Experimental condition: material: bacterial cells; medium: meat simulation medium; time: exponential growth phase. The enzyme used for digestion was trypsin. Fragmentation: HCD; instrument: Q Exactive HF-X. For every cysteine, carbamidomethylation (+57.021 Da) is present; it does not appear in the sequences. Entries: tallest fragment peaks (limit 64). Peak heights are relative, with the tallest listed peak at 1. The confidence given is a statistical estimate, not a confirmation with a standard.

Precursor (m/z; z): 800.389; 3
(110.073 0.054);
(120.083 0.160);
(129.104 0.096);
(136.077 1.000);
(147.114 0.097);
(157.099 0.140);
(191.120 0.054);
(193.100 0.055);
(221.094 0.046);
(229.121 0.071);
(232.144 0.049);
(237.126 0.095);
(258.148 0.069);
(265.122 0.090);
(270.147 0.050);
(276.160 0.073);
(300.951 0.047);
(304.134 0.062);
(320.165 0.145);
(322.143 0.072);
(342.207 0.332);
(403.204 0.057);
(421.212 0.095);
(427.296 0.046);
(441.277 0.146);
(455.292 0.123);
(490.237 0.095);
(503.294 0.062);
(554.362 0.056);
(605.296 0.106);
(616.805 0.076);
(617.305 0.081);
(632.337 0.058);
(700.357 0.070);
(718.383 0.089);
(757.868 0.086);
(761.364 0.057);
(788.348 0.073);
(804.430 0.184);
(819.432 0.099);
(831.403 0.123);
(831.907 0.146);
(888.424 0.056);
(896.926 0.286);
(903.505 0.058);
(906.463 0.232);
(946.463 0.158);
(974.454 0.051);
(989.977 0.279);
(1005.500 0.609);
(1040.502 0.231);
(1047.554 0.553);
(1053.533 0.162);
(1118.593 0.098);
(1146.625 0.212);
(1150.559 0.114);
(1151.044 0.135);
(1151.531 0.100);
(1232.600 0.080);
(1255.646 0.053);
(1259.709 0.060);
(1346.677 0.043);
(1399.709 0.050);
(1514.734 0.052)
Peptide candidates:
  VGYTSVMFDGSHLPFEENLEK	firm, 99%
PTMs: none | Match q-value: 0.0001 | Precursor neutral mass: 2398.145 Da | Order taken from the database: G10-S11, P14-E16, N18-L19
Peaks accounted for: 147.114 is y1+ | 276.160 is y2+ | 503.294 is y4+ | 632.337 is y5+ | 1005.500 is y8+ | 1118.593 is y9+ | 1255.646 is y10+ | 1399.709 is y12+ | 700.357 is y12++ | 1514.734 is y13+ | 757.868 is y13++ | 831.403 is y14++ | 896.926 is y15++ | 946.463 is y16++ | 989.977 is y17++ | 1040.502 is y18++ | 1150.559 is y20++ | 157.099 is b2+ | 320.165 is b3+ | 421.212 is b4+ | 258.148 is y2-H2O+ | 888.424 is y15-NH3++ | 403.204 is b4-H2O+ | 490.237 is b5-H2O+ | 129.104 is a2+ | 193.100 is internal GY-CO | 221.094 is internal GY | 237.126 is internal YT-CO | 265.122 is internal YT | 304.134 is internal GYT-H2O | 322.143 is internal GYT | 110.073 is immonium H | 120.083 is immonium F | 136.077 is immonium Y | 831.907 is y14++ M+1